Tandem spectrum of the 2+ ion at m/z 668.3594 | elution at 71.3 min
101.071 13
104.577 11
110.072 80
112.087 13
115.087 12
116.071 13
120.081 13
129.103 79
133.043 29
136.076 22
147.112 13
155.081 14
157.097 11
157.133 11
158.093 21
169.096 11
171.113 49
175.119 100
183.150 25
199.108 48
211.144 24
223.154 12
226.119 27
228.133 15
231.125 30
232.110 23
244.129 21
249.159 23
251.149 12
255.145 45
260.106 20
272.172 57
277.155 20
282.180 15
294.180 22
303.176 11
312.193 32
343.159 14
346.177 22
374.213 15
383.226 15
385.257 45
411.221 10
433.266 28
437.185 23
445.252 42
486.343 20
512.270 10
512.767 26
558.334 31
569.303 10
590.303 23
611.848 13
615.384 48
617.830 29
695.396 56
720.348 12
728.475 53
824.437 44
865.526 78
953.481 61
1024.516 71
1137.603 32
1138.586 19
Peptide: TPLAEEHLAAGAR
Match confidence: strong, 90%
Next best: none
Theoretical neutral mass: 1334.6943 Da; Precursor mass error: +7.5 ppm; Explained intensity: 50%; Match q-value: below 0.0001; Protein match: Aminomethyltransferase (gcvT, Q7WP31); Observed mass: 1334.704 Da
Labelled peaks:
| m/z | ion |
|---|---|
| 175.12 | y1 |
| 303.18 | y3 |
| 374.21 | y4 |
| 445.25 | y5 |
| 558.33 | y6 |
| 695.40 | y7 |
| 824.44 | y8 |
| 953.48 | y9 |
| 1024.52 | y10 |
| 512.77 | y10++ |
| 1137.60 | y11 |
| 569.30 | y11++ |
| 617.83 | y12++ |
| 199.11 | b2 |
| 312.19 | b3 |
| 383.23 | b4 |
| 512.27 | b5 |
| 158.09 | y1-NH3 |
| 294.18 | b3-H2O |
| 171.11 | a2 |
| 183.15 | int(PL-CO) |
| 211.14 | int(PL) |
| 223.15 | int(HL-CO) |
| 251.15 | int(HL) |
| 282.18 | int(PLA) |
| 411.22 | int(PLAE) |
| 110.07 | Imm-H |
| 112.09 | Imm-R-NH3 |
Probably mixed in: INDKHIEVIVR [z=2] - b2 228.13, b3 343.16, y4 486.34, y5 615.38, y7 865.53

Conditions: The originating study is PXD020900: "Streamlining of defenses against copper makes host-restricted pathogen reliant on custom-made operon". Organism(s): Bordetella bronchiseptica. The proteins underwent trypsin digestion. The instrument used was Q Exactive.